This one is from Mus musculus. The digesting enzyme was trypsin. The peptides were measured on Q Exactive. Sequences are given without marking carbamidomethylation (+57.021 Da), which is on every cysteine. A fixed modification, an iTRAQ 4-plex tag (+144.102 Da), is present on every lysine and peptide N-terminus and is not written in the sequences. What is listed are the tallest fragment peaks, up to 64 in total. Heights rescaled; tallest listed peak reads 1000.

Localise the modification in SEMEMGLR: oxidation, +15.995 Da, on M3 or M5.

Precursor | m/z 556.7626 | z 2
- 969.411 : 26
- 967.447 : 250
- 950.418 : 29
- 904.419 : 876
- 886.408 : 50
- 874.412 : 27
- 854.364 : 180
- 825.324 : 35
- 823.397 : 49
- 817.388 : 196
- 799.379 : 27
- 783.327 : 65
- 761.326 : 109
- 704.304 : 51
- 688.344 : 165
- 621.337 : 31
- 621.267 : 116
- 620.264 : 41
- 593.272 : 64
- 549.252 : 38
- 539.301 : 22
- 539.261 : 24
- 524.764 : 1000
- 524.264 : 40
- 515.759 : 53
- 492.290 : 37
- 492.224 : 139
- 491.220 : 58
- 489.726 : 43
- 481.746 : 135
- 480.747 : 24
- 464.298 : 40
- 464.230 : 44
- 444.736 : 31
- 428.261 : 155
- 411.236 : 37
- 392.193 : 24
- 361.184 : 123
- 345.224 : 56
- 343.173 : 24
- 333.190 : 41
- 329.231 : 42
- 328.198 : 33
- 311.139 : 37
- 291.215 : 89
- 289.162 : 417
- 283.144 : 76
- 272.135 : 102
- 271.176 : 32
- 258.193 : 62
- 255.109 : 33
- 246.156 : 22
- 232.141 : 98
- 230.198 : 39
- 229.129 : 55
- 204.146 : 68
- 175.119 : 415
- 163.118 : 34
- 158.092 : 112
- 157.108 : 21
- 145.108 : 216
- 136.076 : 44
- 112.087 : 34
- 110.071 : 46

The site that agrees with b3 at 492.224 and b4 at 621.267 is M5 and not M3. The site of modification is M5; the peptide is SEMEM[Oxidation]GLR.

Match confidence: near certain
Annotation: imm R-NH3 = 112.087, intact tag = 145.108, y1-H2O = 157.108, y1-NH3 = 158.092, y1 = 175.119, a1 = 204.146, b1 = 232.141, y2-NH3 = 271.176, y3-NH3 = 328.198, a2 = 333.190, b2-H2O = 343.173, y3 = 345.224, b2 = 361.184, y4-CH4SO = 428.261, a3 = 464.230, b3 = 492.224, p-CH4SO^2 = 524.764, a4 = 593.272, b4 = 621.267, y6-CH4SO = 688.344, b5-CH4SO = 704.304, b6-CH4SO = 761.326, y7-CH4SO = 817.388, b6 = 825.324, b7-CH4SO = 874.412